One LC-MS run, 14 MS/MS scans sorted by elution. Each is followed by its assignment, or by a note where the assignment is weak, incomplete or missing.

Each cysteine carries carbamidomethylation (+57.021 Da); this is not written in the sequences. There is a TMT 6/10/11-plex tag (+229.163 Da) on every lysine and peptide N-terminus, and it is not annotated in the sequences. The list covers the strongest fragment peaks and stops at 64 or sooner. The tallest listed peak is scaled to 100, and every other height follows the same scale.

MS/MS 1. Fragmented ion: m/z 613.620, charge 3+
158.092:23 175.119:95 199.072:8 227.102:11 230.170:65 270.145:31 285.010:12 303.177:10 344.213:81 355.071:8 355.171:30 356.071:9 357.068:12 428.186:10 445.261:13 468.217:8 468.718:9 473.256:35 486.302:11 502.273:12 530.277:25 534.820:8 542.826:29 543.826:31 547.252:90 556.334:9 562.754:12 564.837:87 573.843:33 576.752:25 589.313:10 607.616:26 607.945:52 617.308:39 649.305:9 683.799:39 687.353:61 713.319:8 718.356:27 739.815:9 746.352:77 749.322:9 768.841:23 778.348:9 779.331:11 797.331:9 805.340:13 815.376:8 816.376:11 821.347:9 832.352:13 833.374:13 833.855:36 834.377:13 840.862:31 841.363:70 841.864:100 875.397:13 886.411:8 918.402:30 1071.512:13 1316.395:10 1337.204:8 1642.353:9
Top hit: NEGSESAPEGQAQQR, carrying a sodium ion in place of a proton (+21.982 Da) at an undetermined site (0.90)
From protein: Y-box-binding protein 1 (YBX1, P67809); Observed mass: 1837.838 Da
What each peak is: 158.092 y1-NH3 | 175.119 y1 | 230.170 cleaved tag | 303.177 y2 | 344.213 b1 | 445.261 a2 | 468.217 y8^2 | 468.718 y8^2 isotope | 473.256 b2 | 502.273 y4 | 530.277 b3 | 547.252 y10^2 | 589.313 a4 | 607.616 p-H2O^3 | 607.945 p-NH3^3 | 617.308 b4 | 683.799 y13^2 | 687.353 y6 | 718.356 a5 | 739.815 y14-NH3^2 | 746.352 b5 | 815.376 b6-H2O | 821.347 y7-NH3 | 886.411 b7-H2O | 918.402 y8-NH3

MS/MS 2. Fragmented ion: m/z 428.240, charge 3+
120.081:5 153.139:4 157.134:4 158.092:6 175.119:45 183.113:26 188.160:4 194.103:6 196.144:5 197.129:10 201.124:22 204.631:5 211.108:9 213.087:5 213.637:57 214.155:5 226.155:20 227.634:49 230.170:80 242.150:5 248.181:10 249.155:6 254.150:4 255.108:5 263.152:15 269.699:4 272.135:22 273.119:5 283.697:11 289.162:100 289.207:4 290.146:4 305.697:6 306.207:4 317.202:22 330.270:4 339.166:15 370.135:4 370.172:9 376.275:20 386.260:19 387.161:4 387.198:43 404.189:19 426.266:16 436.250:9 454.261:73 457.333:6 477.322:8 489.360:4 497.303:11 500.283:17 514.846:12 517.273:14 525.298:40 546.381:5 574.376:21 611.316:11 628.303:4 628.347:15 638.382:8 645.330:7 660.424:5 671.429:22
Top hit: SHALQLN(deam)NR (0.70) or SHALQLNN(deam)R (0.25)
The fragments leave the site open.
Observed mass: 1281.698 Da
What each peak is, assuming the first: 158.092 y1-NH3 | 175.119 y1 | 214.155 internal LQ-CO | 227.634 b2^2 | 230.170 cleaved tag | 242.150 internal LQ | 254.150 b3-H2O^2 | 263.152 b3^2 | 272.135 y2-NH3 | 289.162 y2 | 289.207 a1 | 317.202 b1 | 387.161 y3-NH3 | 404.189 y3 | 426.266 a2 | 436.250 b2-H2O | 454.261 b2 | 497.303 a3 | 517.273 y4 | 525.298 b3 | 628.303 y5-NH3 | 638.382 b4 | 645.330 y5

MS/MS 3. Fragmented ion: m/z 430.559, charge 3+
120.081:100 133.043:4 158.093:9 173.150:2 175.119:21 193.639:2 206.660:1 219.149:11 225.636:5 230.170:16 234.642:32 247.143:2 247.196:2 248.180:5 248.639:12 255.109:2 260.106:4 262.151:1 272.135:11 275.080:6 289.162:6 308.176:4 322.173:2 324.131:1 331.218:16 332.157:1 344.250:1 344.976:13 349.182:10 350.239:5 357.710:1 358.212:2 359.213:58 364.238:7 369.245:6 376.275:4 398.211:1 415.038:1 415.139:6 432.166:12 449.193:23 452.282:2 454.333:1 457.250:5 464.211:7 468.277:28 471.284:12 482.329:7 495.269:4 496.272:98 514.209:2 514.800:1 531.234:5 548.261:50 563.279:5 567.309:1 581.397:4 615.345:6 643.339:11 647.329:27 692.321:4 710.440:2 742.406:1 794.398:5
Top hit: EHFVVCNR (0.99)
Calculated mass: 1288.6549 Da; Share of listed intensity explained: 76%; From protein: WD40 repeat-containing protein SMU1 (SMU1, Q2TAY7); Observed mass: 1288.655 Da; Specificity: one end was not made by the enzyme
What each peak is: 120.081 Imm-F | 133.043 Imm-C(cam) | 158.093 y1-NH3 | 175.119 y1 | 219.149 internal FV-CO | 230.170 cleaved tag | 247.143 internal FV | 248.639 b2^2 | 260.106 internal VC | 272.135 y2-NH3 | 275.080 internal CN | 289.162 y2 | 322.173 b3^2 | 331.218 a1 | 359.213 b1 | 432.166 y3-NH3 | 449.193 y3 | 468.277 a2 | 496.272 b2 | 531.234 y4-NH3 | 548.261 y4 | 615.345 a3 | 643.339 b3 | 647.329 y5 | 742.406 b4 | 794.398 y6

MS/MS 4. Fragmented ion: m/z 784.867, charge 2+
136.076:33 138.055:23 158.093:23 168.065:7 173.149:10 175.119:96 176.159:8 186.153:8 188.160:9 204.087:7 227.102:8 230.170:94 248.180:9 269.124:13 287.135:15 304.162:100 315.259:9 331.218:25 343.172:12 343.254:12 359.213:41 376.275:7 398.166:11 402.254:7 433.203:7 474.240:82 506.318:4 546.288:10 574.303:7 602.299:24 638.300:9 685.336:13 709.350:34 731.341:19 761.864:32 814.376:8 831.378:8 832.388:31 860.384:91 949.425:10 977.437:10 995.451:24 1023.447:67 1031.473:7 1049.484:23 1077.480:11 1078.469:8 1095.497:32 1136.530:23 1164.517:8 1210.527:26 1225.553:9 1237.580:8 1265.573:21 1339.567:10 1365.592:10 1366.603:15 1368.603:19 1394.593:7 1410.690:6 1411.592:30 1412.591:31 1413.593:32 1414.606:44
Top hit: EDQT(fo)EYLEER (0.85) or other (0.15)
Calculated mass: 1567.7205 Da; Share of listed intensity explained: 66%; Observed mass: 1567.719 Da
What each peak is: 136.076 Imm-Y | 158.093 y1-NH3 | 175.119 y1 | 230.170 cleaved tag | 287.135 y2-NH3 | 304.162 y2 | 331.218 a1 | 359.213 b1 | 433.203 y3 | 474.240 b2 | 546.288 y4 | 574.303 a3 | 602.299 b3 | 709.350 y5 | 731.341 b4 | 832.388 a5 | 860.384 b5 | 949.425 y7-H2O | 995.451 a6 | 1023.447 b6 | 1077.480 y8-H2O | 1078.469 y8-NH3 | 1095.497 y8 | 1136.530 b7 | 1210.527 y9 | 1237.580 a8 | 1265.573 b8

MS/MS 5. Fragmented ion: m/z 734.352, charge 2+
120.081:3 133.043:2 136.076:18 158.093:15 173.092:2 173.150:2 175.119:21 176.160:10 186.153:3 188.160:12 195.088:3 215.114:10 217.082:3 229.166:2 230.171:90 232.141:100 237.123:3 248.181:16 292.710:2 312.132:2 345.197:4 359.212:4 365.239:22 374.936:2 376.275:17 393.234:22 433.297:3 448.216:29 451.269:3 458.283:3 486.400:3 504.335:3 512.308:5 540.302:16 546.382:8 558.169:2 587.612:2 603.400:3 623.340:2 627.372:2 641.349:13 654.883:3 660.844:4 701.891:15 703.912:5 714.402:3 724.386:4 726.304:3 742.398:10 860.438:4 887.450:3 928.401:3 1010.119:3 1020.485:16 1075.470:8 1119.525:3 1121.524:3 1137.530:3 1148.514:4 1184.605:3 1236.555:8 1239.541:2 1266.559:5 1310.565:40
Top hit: YFTTYDTN(deam)GR (0.99)
Calculated mass: 1466.6881 Da; Share of listed intensity explained: 66%; From protein: Calcium-activated chloride channel regulator 1 (CLCA1, A8K7I4); Observed mass: 1466.689 Da
What each peak is: 120.081 Imm-F | 136.076 Imm-Y | 158.093 y1-NH3 | 175.119 y1 | 215.114 y2-NH3 | 217.082 internal DT | 230.171 cleaved tag | 232.141 y2 | 365.239 a1 | 393.234 b1 | 448.216 y4 | 512.308 a2 | 540.302 b2 | 623.340 b3-H2O | 641.349 b3 | 714.402 a4 | 724.386 b4-H2O | 726.304 y6 | 742.398 b4 | 887.450 b5-H2O | 928.401 y8 | 1020.485 b6 | 1075.470 y9 | 1236.555 b8

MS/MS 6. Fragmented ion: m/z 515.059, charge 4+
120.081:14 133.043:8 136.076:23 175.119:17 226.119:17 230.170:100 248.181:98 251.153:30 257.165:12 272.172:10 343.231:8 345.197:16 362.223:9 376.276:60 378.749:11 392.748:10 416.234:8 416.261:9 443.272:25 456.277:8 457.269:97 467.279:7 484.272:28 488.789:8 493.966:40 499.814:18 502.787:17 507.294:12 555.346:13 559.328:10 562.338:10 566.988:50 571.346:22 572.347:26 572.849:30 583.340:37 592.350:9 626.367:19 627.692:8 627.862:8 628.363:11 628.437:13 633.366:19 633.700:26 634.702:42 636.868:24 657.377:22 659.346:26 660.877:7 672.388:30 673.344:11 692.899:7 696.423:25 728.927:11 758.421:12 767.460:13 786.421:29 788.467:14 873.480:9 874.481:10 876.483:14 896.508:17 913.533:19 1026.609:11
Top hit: DRVLAELPQCLRK with an M+1 precursor (0.99)
Calculated mass: 2055.2029 Da; Share of listed intensity explained: 52%; From protein: Ras-related protein Rab-34 (RAB34, Q9BZG1); Observed mass: 2056.207 Da (M+1 peak)
What each peak is: 133.043 Imm-C(cam) | 226.119 internal PQ | 230.170 cleaved tag | 251.153 b2^2 | 345.197 b1 | 376.276 y1 | 392.748 b5^2 | 457.269 b6^2 | 467.279 y5^2 | 484.272 b2-NH3 | 507.294 y6-NH3^2 | 562.338 b8^2 | 571.346 y12^3 | 572.347 y7^2 | 572.849 y7^2 isotope | 583.340 b3-NH3 | 626.367 b9^2 | 627.862 y8-H2O^2 | 628.363 y8-H2O^2 isotope | 628.437 y3-NH3 | 636.868 y8^2 | 672.388 y9^2 | 696.423 b4-NH3 | 728.927 y10^2 | 767.460 b5-NH3 | 788.467 y4-NH3 | 896.508 b6-NH3 | 913.533 b6 | 1026.609 b7

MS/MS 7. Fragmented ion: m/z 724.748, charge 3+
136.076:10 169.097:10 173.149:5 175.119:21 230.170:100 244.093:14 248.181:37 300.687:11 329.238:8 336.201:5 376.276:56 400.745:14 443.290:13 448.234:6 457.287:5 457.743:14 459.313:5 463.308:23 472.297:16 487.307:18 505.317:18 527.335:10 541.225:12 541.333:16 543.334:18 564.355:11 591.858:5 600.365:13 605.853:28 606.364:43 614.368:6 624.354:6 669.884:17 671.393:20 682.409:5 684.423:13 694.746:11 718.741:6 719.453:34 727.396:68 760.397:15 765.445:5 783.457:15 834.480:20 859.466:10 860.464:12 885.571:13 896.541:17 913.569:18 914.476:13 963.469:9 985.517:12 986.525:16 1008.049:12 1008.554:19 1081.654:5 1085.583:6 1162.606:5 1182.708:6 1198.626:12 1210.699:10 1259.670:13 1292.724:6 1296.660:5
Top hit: ALRETLPAEQDLTT(fo)K (0.85) or other (0.15)
Calculated mass: 2171.2203 Da; Share of listed intensity explained: 57%; From protein: Proteasome subunit alpha type-1 (PSMA1, P25786); Observed mass: 2171.222 Da
What each peak is: 169.097 internal PA | 230.170 cleaved tag | 244.093 internal QD | 376.276 y1 | 400.745 b5^2 | 457.287 b6^2 | 487.307 y2-H2O | 505.317 y2 | 541.225 internal PAEQD | 541.333 b8^2 | 605.853 b9^2 | 606.364 y3 | 669.884 b10^2 | 682.409 b4-NH3 | 718.741 p-H2O^3 | 719.453 y4 | 727.396 b11^2 | 783.457 b5-NH3 | 834.480 y5 | 885.571 a6 | 896.541 b6-NH3 | 913.569 b6 | 1081.654 b8 | 1162.606 y8 | 1182.708 a9 | 1210.699 b9 | 1259.670 y9

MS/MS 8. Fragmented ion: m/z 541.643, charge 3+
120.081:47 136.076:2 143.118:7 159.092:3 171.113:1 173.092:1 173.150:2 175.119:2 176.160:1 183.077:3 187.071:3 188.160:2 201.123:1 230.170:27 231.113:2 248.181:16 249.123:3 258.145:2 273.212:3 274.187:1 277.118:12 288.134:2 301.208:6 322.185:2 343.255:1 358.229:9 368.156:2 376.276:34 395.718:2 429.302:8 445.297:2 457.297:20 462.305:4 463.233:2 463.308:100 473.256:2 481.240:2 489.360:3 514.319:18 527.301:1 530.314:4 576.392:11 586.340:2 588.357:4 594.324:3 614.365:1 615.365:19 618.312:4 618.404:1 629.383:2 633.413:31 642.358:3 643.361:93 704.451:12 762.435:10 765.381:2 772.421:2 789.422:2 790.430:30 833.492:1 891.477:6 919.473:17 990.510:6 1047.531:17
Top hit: AGVGEFEAGISK (0.99)
Calculated mass: 1621.9081 Da; Share of listed intensity explained: 87%; Observed mass: 1621.907 Da; Specificity: one end was not made by the enzyme
What each peak is: 120.081 Imm-F | 143.118 internal GI-CO | 171.113 internal GI | 187.071 internal GE | 201.123 internal IS | 230.170 cleaved tag | 249.123 internal EF-CO | 258.145 internal GIS | 273.212 a1 | 277.118 internal EF | 301.208 b1 | 358.229 b2 | 376.276 y1 | 429.302 a3 | 445.297 y2-H2O | 457.297 b3 | 463.308 y2 | 514.319 b4 | 576.392 y3 | 615.365 a5 | 633.413 y4 | 643.361 b5 | 704.451 y5 | 762.435 a6 | 772.421 b6-H2O | 790.430 b6 | 833.492 y6 | 891.477 a7 | 919.473 b7 | 990.510 b8 | 1047.531 b9

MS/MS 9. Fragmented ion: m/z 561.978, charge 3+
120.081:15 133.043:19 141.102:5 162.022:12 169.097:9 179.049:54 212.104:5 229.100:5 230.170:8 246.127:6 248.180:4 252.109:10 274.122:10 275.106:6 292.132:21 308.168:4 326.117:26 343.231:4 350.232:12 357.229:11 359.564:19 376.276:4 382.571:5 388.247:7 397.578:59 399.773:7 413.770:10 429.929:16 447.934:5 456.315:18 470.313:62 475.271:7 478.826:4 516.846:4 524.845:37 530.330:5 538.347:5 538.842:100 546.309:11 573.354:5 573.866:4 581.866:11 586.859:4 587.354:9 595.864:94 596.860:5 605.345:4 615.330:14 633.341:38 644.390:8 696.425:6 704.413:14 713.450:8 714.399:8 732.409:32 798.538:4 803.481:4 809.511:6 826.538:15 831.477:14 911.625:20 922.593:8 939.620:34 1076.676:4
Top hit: VRVELLHNPAFC (0.99)
Calculated mass: 1682.9129 Da; Share of listed intensity explained: 56%; From protein: Complement C3 (C3, P01024); Observed mass: 1682.912 Da; Specificity: one end was not made by the enzyme
What each peak is: 120.081 Imm-F | 133.043 Imm-C(cam) | 141.102 internal PA-CO | 169.097 internal PA | 179.049 y1 | 212.104 internal NP | 230.170 cleaved tag | 252.109 internal HN | 326.117 y2 | 357.229 b4^2 | 413.770 b5^2 | 470.313 b6^2 | 530.330 b7-NH3^2 | 538.842 b7^2 | 586.859 b8-H2O^2 | 587.354 b8-NH3^2 | 595.864 b8^2 | 644.390 b9^2 | 696.425 b4-NH3 | 713.450 b4 | 798.538 a5 | 809.511 b5-NH3 | 826.538 b5 | 911.625 a6 | 922.593 b6-NH3 | 939.620 b6 | 1076.676 b7

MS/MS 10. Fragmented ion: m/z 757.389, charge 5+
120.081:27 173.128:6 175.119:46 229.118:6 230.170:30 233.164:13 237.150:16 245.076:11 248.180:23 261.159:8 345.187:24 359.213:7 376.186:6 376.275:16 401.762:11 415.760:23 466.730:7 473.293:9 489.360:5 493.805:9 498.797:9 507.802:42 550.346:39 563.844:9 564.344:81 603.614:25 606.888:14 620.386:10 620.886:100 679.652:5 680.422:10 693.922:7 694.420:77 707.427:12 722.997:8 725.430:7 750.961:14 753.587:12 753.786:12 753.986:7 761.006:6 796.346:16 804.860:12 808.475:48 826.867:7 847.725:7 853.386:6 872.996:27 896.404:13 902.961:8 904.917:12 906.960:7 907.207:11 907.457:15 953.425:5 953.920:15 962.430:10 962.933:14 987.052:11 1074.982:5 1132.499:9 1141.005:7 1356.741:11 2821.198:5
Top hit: ENKPSIIFIDEIDSLCGSRSENESEAARR with an M+2 precursor (0.99)
Calculated mass: 3779.9154 Da; Share of listed intensity explained: 77%; From protein: Vacuolar protein sorting-associated protein 4B (VPS4B, O75351); Observed mass: 3781.909 Da (M+2 peak)
What each peak is: 120.081 Imm-F | 175.119 y1 | 229.118 internal ID | 230.170 cleaved tag | 233.164 internal IF-CO | 237.150 y4^2 | 245.076 internal DE | 261.159 internal IF | 345.187 y6^2 | 359.213 b1 | 376.186 internal FID | 415.760 b3^2 | 466.730 y8^2 | 473.293 y4 | 498.797 b5-H2O^2 | 507.802 b5^2 | 564.344 b6^2 | 603.614 y16^3 | 620.886 b7^2 | 679.652 y18^3 | 694.420 b8^2 | 750.961 b9^2 | 753.587 p-NH3^5 | 753.786 p-NH3^5 isotope | 753.986 p-NH3^5 2nd isotope | 761.006 y20^3 | 796.346 y14-NH3^2 | 804.860 y14^2 | 808.475 b10^2 | 847.725 y22^3 | 872.996 b11^2 | 896.404 y16-NH3^2 | 904.917 y16^2 | 953.425 y17-H2O^2 | 953.920 y17-NH3^2 | 962.430 y17^2 | 962.933 y17^2 isotope | 987.052 b13^2 | 1074.982 y19-NH3^2 | 1132.499 y20-NH3^2 | 1141.005 y20^2

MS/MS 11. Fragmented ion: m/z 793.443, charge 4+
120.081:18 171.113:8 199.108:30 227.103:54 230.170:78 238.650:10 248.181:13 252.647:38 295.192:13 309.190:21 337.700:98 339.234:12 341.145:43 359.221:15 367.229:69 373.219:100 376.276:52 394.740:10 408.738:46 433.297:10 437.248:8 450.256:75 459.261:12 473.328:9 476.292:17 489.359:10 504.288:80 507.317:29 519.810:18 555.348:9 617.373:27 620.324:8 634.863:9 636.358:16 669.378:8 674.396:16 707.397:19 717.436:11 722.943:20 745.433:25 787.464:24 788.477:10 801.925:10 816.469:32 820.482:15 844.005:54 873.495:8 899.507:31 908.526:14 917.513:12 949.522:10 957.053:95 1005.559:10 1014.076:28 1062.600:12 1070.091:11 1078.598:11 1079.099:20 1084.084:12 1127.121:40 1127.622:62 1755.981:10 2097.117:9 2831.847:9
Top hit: HHLGAATPENPEIELLRLELAEMK with an M+1 precursor (0.99)
Calculated mass: 3168.7371 Da; Share of listed intensity explained: 87%; From protein: c-Myc-binding protein (MYCBP, Q99417); Observed mass: 3169.743 Da (M+1 peak)
What each peak is: 171.113 internal LG | 199.108 internal TP | 227.103 internal PE | 230.170 cleaved tag | 252.647 b2^2 | 309.190 b3^2 | 337.700 b4^2 | 339.234 a1 | 341.145 internal PEN | 367.229 b1 | 373.219 b5^2 | 376.276 y1 | 408.738 b6^2 | 450.256 b7-H2O^2 | 459.261 b7^2 | 476.292 a2 | 504.288 b2 | 507.317 y2 | 617.373 b3 | 620.324 b10-H2O^2 | 636.358 y3 | 674.396 b4 | 707.397 y4 | 717.436 a5 | 722.943 y10^2 | 745.433 b5 | 787.464 y11^2 | 788.477 a6 | 816.469 b6 | 820.482 y5 | 844.005 y12^2 | 899.507 b7-H2O | 908.526 y13^2 | 917.513 b7 | 949.522 y6 | 957.053 y14^2 | 1005.559 y15-NH3^2 | 1014.076 y15^2 | 1062.600 y7 | 1070.091 y16-NH3^2 | 1078.598 y16^2 | 1079.099 y16^2 isotope | 1127.121 y17^2 | 1127.622 y17^2 isotope

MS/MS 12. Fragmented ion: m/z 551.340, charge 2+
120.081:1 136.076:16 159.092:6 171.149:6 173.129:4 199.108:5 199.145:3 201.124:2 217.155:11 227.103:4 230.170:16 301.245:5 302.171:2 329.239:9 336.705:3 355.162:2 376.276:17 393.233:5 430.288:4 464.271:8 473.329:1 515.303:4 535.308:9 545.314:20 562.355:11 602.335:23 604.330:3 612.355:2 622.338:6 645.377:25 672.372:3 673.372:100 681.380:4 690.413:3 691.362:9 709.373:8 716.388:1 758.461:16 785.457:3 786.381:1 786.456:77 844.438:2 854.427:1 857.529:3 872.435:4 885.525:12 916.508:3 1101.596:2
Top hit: VTDGALVVV (0.99)
Calculated mass: 1100.6644 Da; Share of listed intensity explained: 67%; From protein: Elongation factor 2 (EEF2, P13639); Observed mass: 1100.665 Da; Specificity: one end was not made by the enzyme
What each peak is: 199.145 y2-H2O | 217.155 y2 | 230.170 cleaved tag | 301.245 a1 | 329.239 b1 | 430.288 b2 | 545.314 b3 | 602.335 b4 | 645.377 a5 | 673.372 b5 | 758.461 a6 | 786.456 b6 | 857.529 a7 | 885.525 b7

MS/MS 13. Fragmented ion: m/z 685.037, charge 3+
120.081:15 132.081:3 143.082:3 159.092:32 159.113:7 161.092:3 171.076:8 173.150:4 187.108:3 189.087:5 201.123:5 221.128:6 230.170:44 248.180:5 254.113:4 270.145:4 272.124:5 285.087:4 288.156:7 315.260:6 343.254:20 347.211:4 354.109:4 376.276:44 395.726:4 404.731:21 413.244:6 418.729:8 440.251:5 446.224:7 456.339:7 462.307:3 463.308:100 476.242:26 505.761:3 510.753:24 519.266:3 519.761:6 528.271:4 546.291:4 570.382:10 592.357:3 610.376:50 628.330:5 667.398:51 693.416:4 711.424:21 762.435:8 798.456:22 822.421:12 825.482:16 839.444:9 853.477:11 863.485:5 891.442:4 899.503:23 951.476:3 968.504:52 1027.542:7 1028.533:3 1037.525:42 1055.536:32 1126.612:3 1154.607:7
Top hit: LLD(-h2o)NWDSVTSTFSK (0.85) or other (0.15)
Calculated mass: 2052.0934 Da; Share of listed intensity explained: 75%; From protein: Apolipoprotein A-I (APOA1, P02647); Observed mass: 2052.089 Da
What each peak is: 120.081 Imm-F | 159.092 Imm-W | 159.113 internal SV-CO | 161.092 internal TS-CO | 171.076 internal TS-H2O | 187.108 internal SV | 189.087 internal TS | 201.123 internal VT | 230.170 cleaved tag | 270.145 internal SVT-H2O | 288.156 internal SVT | 315.260 a1 | 343.254 b1 | 347.211 y4-H2O^2 | 376.276 y1 | 456.339 b2 | 463.308 y2 | 610.376 y3 | 667.398 b4 | 693.416 y4-H2O | 711.424 y4 | 798.456 y5 | 825.482 a5 | 853.477 b5 | 899.503 y6 | 951.476 b6-NH3 | 968.504 b6 | 1027.542 a7 | 1037.525 b7-H2O | 1055.536 b7 | 1126.612 a8 | 1154.607 b8

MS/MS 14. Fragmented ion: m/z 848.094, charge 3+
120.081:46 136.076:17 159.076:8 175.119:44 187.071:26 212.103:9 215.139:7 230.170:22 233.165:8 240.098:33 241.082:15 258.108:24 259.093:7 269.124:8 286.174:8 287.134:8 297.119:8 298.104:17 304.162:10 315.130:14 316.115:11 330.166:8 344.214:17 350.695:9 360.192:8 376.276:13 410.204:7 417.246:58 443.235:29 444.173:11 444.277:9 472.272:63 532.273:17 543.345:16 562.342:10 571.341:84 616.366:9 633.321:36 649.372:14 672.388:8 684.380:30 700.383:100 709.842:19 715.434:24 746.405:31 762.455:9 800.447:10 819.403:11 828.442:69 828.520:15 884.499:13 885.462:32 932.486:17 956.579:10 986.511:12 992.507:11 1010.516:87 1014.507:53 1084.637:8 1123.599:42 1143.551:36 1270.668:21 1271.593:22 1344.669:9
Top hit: NQVEQGEEQFLYTLTDLER with an M+1 precursor (0.99)
Calculated mass: 2540.2598 Da; Share of listed intensity explained: 78%; From protein: Glucocorticoid modulatory element-binding protein 1 (GMEB1, Q9Y692); Observed mass: 2541.260 Da (M+1 peak)
What each peak is: 120.081 Imm-F | 136.076 Imm-Y | 159.076 internal GE-CO | 175.119 y1 | 187.071 internal GE | 215.139 internal TL | 230.170 cleaved tag | 240.098 internal EQ-H2O | 241.082 internal EE-H2O | 258.108 internal EQ | 259.093 internal EE | 287.134 y2-NH3 | 297.119 internal EQG-H2O | 298.104 internal GEE-H2O | 304.162 y2 | 315.130 internal EQG | 316.115 internal GEE | 330.166 internal LTD | 344.214 b1 | 417.246 y3 | 444.173 internal EQGE | 444.277 a2 | 472.272 b2 | 532.273 y4 | 543.345 a3 | 571.341 b3 | 633.321 y5 | 672.388 a4 | 700.383 b4 | 746.405 y6 | 800.447 a5 | 828.442 b5 | 885.462 b6 | 986.511 a7 | 992.507 y8-H2O | 1010.516 y8 | 1014.507 b7 | 1123.599 y9 | 1143.551 b8 | 1270.668 y10

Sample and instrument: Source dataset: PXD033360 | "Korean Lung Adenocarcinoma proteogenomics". The sample was prepared from Homo sapiens. Sample details: material: lung tissue; clinical group: never-smoker lung adenocarcinoma without EGFR or ALK alteration; extract: tryptic peptides, high-pH reversed-phase fraction, global proteome; fraction: 10. Protein digestion was performed with trypsin. Fragmentation by HCD; spectra measured on Q Exactive.